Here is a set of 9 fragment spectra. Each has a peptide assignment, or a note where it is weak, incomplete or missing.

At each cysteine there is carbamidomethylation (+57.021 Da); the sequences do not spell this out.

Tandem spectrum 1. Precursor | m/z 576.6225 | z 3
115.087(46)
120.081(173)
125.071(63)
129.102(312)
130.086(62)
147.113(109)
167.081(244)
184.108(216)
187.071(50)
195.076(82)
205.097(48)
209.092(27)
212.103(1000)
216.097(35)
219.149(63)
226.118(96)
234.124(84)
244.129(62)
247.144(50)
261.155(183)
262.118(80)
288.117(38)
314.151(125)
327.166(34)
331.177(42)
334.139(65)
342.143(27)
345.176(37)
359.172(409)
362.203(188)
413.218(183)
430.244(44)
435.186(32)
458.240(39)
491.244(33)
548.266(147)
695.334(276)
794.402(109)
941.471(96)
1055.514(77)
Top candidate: THHYALQMLTDIER (prob. 55%)
Peak labels:
b9^2: 548.266

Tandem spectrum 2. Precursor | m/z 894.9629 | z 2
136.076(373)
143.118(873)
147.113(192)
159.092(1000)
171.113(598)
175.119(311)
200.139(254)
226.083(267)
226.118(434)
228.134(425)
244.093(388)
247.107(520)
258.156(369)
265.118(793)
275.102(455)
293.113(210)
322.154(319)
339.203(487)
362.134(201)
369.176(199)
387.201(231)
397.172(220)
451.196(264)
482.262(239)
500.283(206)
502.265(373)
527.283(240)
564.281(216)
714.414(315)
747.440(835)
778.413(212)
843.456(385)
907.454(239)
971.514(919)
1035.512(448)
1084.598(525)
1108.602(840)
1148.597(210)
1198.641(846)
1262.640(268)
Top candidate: GIENLNIQETLLEM(ox)R (prob. 99%)
Chemical formula: C75H129N21O27S
Peak labels:
a2: 143.118
b2: 171.113
y1: 175.119
y2-CH4SO: 258.156
y2: 322.154
y3-CH4SO: 387.201
b4-NH3: 397.172
y3: 451.196
y4-CH4SO: 500.283
b5: 527.283
y4: 564.281
y6-CH4SO: 714.414
y6: 778.413
y7-CH4SO: 843.456
y7: 907.454
y8-CH4SO: 971.514
y8: 1035.512
y9-CH4SO: 1084.598
y9: 1148.597
y10-CH4SO: 1198.641
y10: 1262.640

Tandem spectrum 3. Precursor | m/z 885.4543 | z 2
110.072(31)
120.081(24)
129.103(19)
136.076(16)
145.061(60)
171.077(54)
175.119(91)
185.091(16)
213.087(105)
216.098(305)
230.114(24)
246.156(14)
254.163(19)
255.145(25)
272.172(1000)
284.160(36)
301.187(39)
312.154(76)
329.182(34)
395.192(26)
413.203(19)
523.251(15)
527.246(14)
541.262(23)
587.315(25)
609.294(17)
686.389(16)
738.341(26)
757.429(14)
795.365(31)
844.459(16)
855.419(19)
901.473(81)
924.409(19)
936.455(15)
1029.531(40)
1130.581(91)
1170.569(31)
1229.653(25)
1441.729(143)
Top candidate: SGALPDVTQGSAVLSDPR (prob. 99%)
Chemical formula: C74H124N22O28
Peak labels:
b2: 145.061
y1: 175.119
int PD-CO: 185.091
int PD: 213.087
b3: 216.098
int TQ: 230.114
y2-H2O: 254.163
y2-NH3: 255.145
y2: 272.172
a4: 301.187
int PDV: 312.154
b4: 329.182
int PDVT: 413.203
b6-H2O: 523.251
b6: 541.262
y5: 587.315
y6: 686.389
y8: 844.459
y9: 901.473
y10: 1029.531
y11: 1130.581
y12: 1229.653
y14: 1441.729

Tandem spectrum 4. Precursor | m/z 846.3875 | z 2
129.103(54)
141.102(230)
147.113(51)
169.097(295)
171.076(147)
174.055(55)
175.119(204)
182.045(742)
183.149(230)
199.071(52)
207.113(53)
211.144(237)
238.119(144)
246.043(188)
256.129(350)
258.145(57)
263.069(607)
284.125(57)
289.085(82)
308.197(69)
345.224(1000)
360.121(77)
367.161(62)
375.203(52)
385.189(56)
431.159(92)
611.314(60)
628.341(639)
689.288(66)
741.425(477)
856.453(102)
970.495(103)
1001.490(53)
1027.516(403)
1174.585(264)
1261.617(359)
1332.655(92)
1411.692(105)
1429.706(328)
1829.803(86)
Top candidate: DM(ox)PASFGNDLPADGLR (prob. 99%)
Chemical formula: C71H110N20O26S
Peak labels:
int PA-CO: 141.102
int PA: 169.097
y1: 175.119
int LP-CO: 183.149
b2-CH4SO: 199.071
int LP: 211.144
int PAS-H2O: 238.119
int PAS: 256.129
b2: 263.069
int PAD: 284.125
y3: 345.224
b3: 360.121
b4-CH4SO: 367.161
b4: 431.159
y6-NH3: 611.314
y6: 628.341
y7: 741.425
y8: 856.453
y9: 970.495
y10: 1027.516
y11: 1174.585
y12: 1261.617
y13: 1332.655
y14-H2O: 1411.692
y14: 1429.706

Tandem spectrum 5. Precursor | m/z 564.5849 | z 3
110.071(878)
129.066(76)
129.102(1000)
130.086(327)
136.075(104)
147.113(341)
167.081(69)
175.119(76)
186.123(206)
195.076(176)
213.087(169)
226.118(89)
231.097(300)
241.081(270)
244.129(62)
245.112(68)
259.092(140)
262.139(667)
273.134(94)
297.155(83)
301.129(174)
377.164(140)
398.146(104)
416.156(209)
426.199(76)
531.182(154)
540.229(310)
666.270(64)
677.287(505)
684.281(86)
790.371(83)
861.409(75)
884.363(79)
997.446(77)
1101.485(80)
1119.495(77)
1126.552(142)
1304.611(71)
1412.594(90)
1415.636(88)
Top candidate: EEEGKEEAIHYDDK (prob. 99%)
Chemical formula: C71H106N18O30
Taxon: Spodoptera frugiperda
Peak labels:
immonium H: 110.071
y1-H2O: 129.102
y1-NH3: 130.086
immonium Y: 136.075
y1: 147.113
int GK: 186.123
a2: 231.097
b2-H2O: 241.081
y2-H2O: 244.129
y2-NH3: 245.112
b2: 259.092
y2: 262.139
int HY-CO: 273.134
int HY: 301.129
y3: 377.164
int HYD: 416.156
int HYDD: 531.182
y4: 540.229
y5: 677.287
b6-H2O: 684.281
y6: 790.371
y7: 861.409
b8-H2O: 884.363
b9-H2O: 997.446
y9-H2O: 1101.485
y9: 1119.495
y11: 1304.611
b12-H2O: 1412.594
y12-H2O: 1415.636

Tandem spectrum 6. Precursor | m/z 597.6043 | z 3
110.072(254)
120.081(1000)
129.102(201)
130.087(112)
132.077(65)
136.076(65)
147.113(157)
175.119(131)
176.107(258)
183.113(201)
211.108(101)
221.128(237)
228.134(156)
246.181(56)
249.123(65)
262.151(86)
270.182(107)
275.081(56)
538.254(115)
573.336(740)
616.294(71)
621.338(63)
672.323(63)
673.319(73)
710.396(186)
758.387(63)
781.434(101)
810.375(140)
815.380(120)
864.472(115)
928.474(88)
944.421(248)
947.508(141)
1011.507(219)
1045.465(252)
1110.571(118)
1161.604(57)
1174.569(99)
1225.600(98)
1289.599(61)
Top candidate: LNNCDVM(ox)M(ox)AHPTISR (prob. 99%)
Chemical formula: C71H119N23O25S3
Peak labels:
immonium H: 110.072
y1: 175.119
b2-NH3: 211.108
b2: 228.134
y2: 262.151
y9^2: 538.254
y5: 573.336
y6: 710.396
y7: 781.434
y8-CH4SO: 864.472
y8: 928.474
y9-CH4SO: 1011.507
y10-CH4SO: 1110.571
y10: 1174.569
y11-CH4SO: 1225.600
y11: 1289.599

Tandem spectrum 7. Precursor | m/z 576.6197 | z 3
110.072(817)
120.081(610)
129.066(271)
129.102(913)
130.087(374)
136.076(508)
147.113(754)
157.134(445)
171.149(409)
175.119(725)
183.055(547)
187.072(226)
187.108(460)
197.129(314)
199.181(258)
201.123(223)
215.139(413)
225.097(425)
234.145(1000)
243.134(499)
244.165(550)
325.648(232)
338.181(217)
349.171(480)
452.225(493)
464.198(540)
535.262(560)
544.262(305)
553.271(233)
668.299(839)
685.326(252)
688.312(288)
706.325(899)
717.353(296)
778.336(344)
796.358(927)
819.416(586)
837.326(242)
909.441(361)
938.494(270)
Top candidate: HSLNTDQLIEIDDSK (prob. 99%)
Chemical formula: C72H118N20O29
Peak labels:
immonium H: 110.072
y1-H2O: 129.102
y1-NH3: 130.087
y1: 147.113
int SL: 201.123
int IE-CO: 215.139
b2: 225.097
y2: 234.145
int IE: 243.134
b6-H2O^2: 325.648
b3: 338.181
y3: 349.171
b4: 452.225
y4: 464.198
b5-H2O: 535.262
b5: 553.271
b6: 668.299
y6-H2O: 688.312
y6: 706.325
b7: 796.358
y7: 819.416
b8: 909.441

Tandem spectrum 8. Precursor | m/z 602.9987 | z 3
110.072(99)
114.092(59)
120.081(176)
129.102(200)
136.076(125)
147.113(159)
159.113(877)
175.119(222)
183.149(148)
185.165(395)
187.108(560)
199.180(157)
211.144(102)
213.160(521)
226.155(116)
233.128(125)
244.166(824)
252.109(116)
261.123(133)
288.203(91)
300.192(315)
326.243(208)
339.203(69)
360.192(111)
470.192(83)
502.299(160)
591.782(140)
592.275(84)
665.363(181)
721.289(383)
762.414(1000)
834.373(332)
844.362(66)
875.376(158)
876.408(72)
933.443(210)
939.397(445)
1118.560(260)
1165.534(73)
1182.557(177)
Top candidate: SVLVLIPLQSM(ox)HNDPK (prob. 90%)
Chemical formula: C80H135N21O24S
Peak labels:
immonium H: 110.072
y1-H2O: 129.102
y1: 147.113
a2: 159.113
b2: 187.108
y2-H2O: 226.155
y2: 244.166
b3: 300.192
int LVL: 326.243
int PLQ: 339.203
y10^2: 591.782
y7: 844.362
y10-CH4SO: 1118.560
y10-NH3: 1165.534
y10: 1182.557

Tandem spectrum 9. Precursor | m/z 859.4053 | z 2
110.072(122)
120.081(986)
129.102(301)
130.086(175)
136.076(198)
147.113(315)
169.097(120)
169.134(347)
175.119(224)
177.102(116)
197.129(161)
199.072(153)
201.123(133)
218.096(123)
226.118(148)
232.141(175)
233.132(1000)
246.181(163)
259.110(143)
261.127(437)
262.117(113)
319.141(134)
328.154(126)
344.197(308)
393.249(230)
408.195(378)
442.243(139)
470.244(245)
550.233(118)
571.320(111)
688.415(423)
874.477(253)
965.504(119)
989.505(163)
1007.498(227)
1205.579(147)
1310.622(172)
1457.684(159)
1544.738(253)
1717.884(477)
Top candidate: M(ox)LFSEEDESQIFVK (prob. 90%)
Chemical formula: C76H116N16O27S
Taxon: Spodoptera frugiperda
Peak labels:
immonium F: 120.081
y1-H2O: 129.102
y1-NH3: 130.086
y1: 147.113
b2-CH4SO: 197.129
a2: 233.132
y2: 246.181
b2: 261.127
b3-CH4SO: 344.197
y3: 393.249
b3: 408.195
y8: 965.504
y10-H2O: 1205.579
y11: 1310.622
y12: 1457.684

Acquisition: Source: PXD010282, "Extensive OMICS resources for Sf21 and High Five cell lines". Organisms in this study: Spodoptera frugiperda and Trichoplusia ni. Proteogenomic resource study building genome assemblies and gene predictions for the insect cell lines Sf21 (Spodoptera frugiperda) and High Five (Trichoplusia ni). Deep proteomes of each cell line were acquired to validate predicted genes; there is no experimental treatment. enzyme=trypsin. These are deconvoluted peaks, so an ion of higher charge, the precursor included, can appear at its 1+ m/z.